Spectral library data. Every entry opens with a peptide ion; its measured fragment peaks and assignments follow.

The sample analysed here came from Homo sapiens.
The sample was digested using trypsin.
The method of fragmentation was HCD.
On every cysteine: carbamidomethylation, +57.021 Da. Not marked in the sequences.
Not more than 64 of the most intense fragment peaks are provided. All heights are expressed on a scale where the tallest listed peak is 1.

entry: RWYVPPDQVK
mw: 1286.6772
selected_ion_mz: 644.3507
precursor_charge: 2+
mz_values: [110.072,120.082,129.103,130.087,136.077,147.114,157.110,173.093,175.120,183.115,201.089,228.171,246.183,249.126,272.127,277.122,282.150,284.011,303.164,310.143,327.169,341.148,351.693,356.232,357.216,371.002,374.242,389.010,406.300,410.206,438.202,471.989,489.274,496.996,497.976,506.255,509.273,521.763,537.270,563.304,571.301,577.329,580.005,586.323,588.297,605.324,635.344,635.835,660.353,665.367,666.356,683.377,702.376,782.451,842.476,862.280,897.440,914.460,1014.528,1042.517,1113.594,1124.565,1141.588,1228.653]
intensity_values: [0.04,0.02,0.16,0.13,0.02,0.25,0.05,0.06,0.05,0.01,0.03,0.02,0.15,0.01,0.01,0.01,0.01,0.05,0.01,0.09,0.11,0.03,0.08,0.08,0.14,0.01,0.07,0.02,0.01,0.02,0.24,0.01,0.02,0.04,0.01,0.09,0.04,0.02,0.05,0.01,0.06,0.26,0.01,0.08,0.04,1.00,0.05,0.10,0.06,0.06,0.05,0.50,0.07,0.02,0.02,0.01,0.02,0.66,0.02,0.43,0.20,0.01,0.16,0.02]
ion: [null,null,"y1-H2O","y1-NH3","Y immonium","y1",null,null,null,null,null,"y2-H2O","y2",null,null,null,null,null,null,"int. PPD",null,"int. PDQ","b5(2+)","y3-H2O","y3-NH3",null,"y3",null,null,null,"int. PPDQ",null,"y4",null,null,"b3",null,"b8(2+)","int. PPDQV",null,"b9(2+)","a4",null,"y5","b4-NH3","b4","precursor-H2O(2+)","precursor-NH3(2+)",null,"y6-H2O","y6-NH3","y6","b5","y7",null,null,"b7-NH3","b7","a8","b8","a9","b9-NH3","b9",null]
Assignment confidence: almost certain, 99%

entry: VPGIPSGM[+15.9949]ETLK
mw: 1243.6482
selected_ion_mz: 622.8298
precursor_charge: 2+
mz_values: [110.072,115.087,120.081,129.102,130.087,131.118,136.076,143.118,147.113,155.081,169.134,175.119,183.113,197.129,198.124,200.139,211.107,214.118,218.150,225.124,226.118,228.134,231.124,240.171,242.150,254.150,268.166,333.176,339.239,340.162,367.234,439.718,480.245,501.747,510.262,518.194,573.299,597.284,601.222,619.240,694.349,714.310,717.382,732.320,743.426,781.374,794.404,796.431,802.370,814.430,831.438,859.481,860.418,867.504,878.428,880.422,902.473,905.439,922.462,984.532,1000.545,1001.544,1019.518,1048.530]
intensity_values: [0.05,0.04,0.07,0.15,0.07,0.07,0.05,0.08,0.12,0.70,0.15,0.04,0.08,0.13,0.04,0.04,0.05,0.08,0.11,0.04,0.09,0.07,0.05,0.23,0.15,0.55,0.39,0.05,0.50,0.04,0.16,0.18,0.07,0.04,0.17,0.06,0.07,0.05,0.04,0.04,0.04,0.04,0.04,0.05,0.04,0.07,0.11,0.05,0.04,0.73,0.06,0.04,0.07,0.04,1.00,0.05,0.11,0.04,0.04,0.09,0.05,0.14,0.12,0.10]
ion: [null,null,null,"y1-H2O","y1-NH3",null,null,null,"y1",null,"a2",null,null,"b2",null,null,null,null,null,null,null,null,null,null,null,"b3","int. PGI",null,"a4",null,"b4","y8(2+)",null,null,null,"int. PSGM[+15.9949]E","y11(2+)",null,null,"int. PSGM[+15.9949]ET","y6",null,"y7-CH4SO",null,null,"y7",null,null,null,"y8-CH4SO",null,null,"y8-H2O",null,"y8",null,null,null,null,"y10-CH4SO",null,null,null,"y10"]
Assignment confidence: almost certain, 99%

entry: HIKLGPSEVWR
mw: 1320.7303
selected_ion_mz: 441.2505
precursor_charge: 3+
mz_values: [100.040,101.006,102.055,104.053,110.071,112.087,116.071,120.081,122.081,127.087,129.102,134.993,136.076,136.989,143.118,147.113,150.988,155.081,157.097,157.134,158.092,159.091,167.019,171.113,173.092,173.128,175.119,185.129,201.124,215.139,223.155,232.671,237.662,238.652,242.186,244.165,251.150,261.182,270.181,288.204,309.710,323.705,344.171,359.239,361.198,387.200,417.745,431.743,435.246,460.267,474.322,536.303,545.303,549.352,554.292,571.301,589.309,592.844,658.327,676.342,773.393,830.416,892.397,943.502]
intensity_values: [0.07,0.19,0.16,0.08,1.00,0.06,0.06,0.30,0.38,0.11,0.84,0.61,0.17,0.19,0.16,0.10,0.08,0.09,0.06,0.11,0.09,0.14,0.11,0.07,0.07,0.37,0.37,0.09,0.17,0.06,0.38,0.07,0.13,0.08,0.10,0.06,0.27,0.11,0.07,0.10,0.11,0.08,0.08,0.06,0.26,0.26,0.06,0.08,0.25,0.37,0.15,0.16,0.07,0.09,0.06,0.06,0.32,0.11,0.10,0.69,0.22,0.30,0.06,0.22]
ion: [null,null,"E immonium",null,"H immonium","R-NH3 immonium",null,null,null,"int. GP-CO",null,null,null,null,"int. LG-CO",null,null,"int. GP",null,null,"y1-NH3","W immonium",null,"int. LG",null,null,"y1",null,null,null,"a2",null,"b4-H2O(2+)",null,"int. IK",null,"b2",null,null,null,null,"b6(2+)","y2-NH3",null,"y2","y6(2+)",null,"b8(2+)","precursor-H2O(3+)","y3","b4-H2O","y9(2+)",null,"b5",null,"y4-H2O","y4","y10(2+)","y5-H2O","y5","y6","y7",null,"y8"]
Assignment confidence: almost certain, 99%

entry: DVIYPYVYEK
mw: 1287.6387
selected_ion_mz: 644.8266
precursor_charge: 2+
mz_values: [101.071,102.055,110.071,120.081,129.102,130.086,136.076,137.116,142.086,143.117,147.113,155.127,157.096,157.133,158.092,185.091,185.128,185.165,186.087,187.107,201.123,207.113,215.102,215.138,229.117,233.128,243.134,249.160,261.123,265.118,277.154,278.154,299.171,328.186,360.191,393.182,399.704,439.220,481.238,491.244,495.257,518.268,523.252,537.282,538.286,589.277,634.277,652.293,695.418,701.348,761.382,798.403,799.281,819.390,861.370,875.432,876.425,961.467,990.429,991.419,1053.532,1074.550,1103.497,1280.098]
intensity_values: [0.04,0.04,0.09,0.31,0.12,0.04,0.45,0.04,0.03,0.03,0.14,0.03,0.09,0.03,0.15,0.03,0.04,0.03,0.12,0.89,0.07,0.04,1.00,0.07,0.03,0.07,0.11,0.27,0.13,0.03,0.09,0.09,0.12,0.36,0.15,0.03,0.16,0.15,0.03,0.03,0.02,0.03,0.09,0.02,0.09,0.03,0.03,0.08,0.04,0.03,0.02,0.88,0.03,0.03,0.08,0.03,0.03,0.44,0.09,0.03,0.03,0.17,0.04,0.02]
ion: [null,"E immonium",null,null,"y1-H2O","y1-NH3","Y immonium",null,null,null,"y1",null,null,null,null,null,null,null,null,"a2",null,null,"b2",null,null,"int. YP-CO",null,"int. IY-CO","int. YP",null,"int. IY",null,null,"b3","int. PYV",null,"y6(2+)","y3","y7(2+)",null,null,null,"int. YPYV",null,"y4",null,null,"int. PYVYE",null,"y5",null,"y6",null,null,null,null,null,"y7",null,null,null,"y8",null,null]
Assignment confidence: almost certain, 99%

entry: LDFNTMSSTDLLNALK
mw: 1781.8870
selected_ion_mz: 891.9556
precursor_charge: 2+
mz_values: [120.081,129.102,130.086,136.076,143.118,147.113,171.113,183.113,201.124,216.098,228.134,229.118,234.123,235.108,260.197,262.119,263.099,299.172,331.234,345.155,363.167,376.187,377.145,444.212,445.209,445.276,460.180,478.193,490.231,528.242,542.305,546.262,558.360,573.268,574.262,591.283,611.285,629.297,638.335,655.390,671.444,695.353,704.301,705.295,722.316,768.891,769.385,770.414,786.476,792.327,874.430,882.946,883.469,883.943,887.522,888.537,974.552,996.599,1061.584,1192.626,1275.651,1293.672,1390.708,1407.713]
intensity_values: [0.83,0.10,0.08,0.09,0.05,0.19,0.06,0.08,0.13,0.15,0.10,0.39,0.05,0.07,0.15,0.33,0.06,0.05,0.15,0.09,0.16,0.14,0.09,0.05,0.06,0.32,0.11,0.09,0.12,0.06,0.05,0.06,0.13,0.15,0.09,0.19,0.05,0.07,0.11,0.04,0.13,0.07,0.08,0.08,0.06,0.06,0.10,0.11,0.12,0.04,0.07,0.08,0.18,0.11,0.17,0.06,0.40,0.05,1.00,0.51,0.06,0.28,0.06,0.15]
ion: ["F immonium","y1-H2O","y1-NH3",null,null,"y1",null,null,"a2","int. NT","int. LN","b2","int. FN-CO",null,"y2","int. FN",null,"int. LNA","y3","int. FNT-H2O","int. FNT","b3","int. DFN",null,null,"y4",null,"int. DFNT","b4",null,null,null,"y5","b5-H2O",null,"b5",null,null,"y12-H2O(2+)",null,"y6","y13-H2O(2+)","b6-H2O","b6-NH3","b6","y14-H2O(2+)","y14-NH3(2+)",null,"y7","b7-NH3",null,"precursor-H2O(2+)",null,null,"y8",null,"y9",null,"y10","y11","y12-H2O","y12",null,"y13"]
Assignment confidence: almost certain, 99%